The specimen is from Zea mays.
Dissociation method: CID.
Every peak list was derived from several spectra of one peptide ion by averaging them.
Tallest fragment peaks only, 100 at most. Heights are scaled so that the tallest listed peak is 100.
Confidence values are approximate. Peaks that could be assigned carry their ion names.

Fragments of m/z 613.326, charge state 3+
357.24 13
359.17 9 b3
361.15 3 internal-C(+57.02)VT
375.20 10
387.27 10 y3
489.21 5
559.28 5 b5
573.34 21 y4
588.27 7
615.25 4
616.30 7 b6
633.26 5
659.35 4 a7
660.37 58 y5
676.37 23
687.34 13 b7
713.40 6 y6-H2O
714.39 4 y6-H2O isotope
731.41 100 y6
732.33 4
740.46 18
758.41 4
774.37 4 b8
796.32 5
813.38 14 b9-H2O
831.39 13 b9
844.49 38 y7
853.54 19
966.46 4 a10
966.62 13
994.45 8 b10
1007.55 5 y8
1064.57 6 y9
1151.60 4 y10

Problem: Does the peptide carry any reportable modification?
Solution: Yes, the peptide is modified: carbamidomethylation on C3.

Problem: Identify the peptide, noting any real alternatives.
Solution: VVC(+57.02)VTGASGYIASWIVR
Est. probability: 99%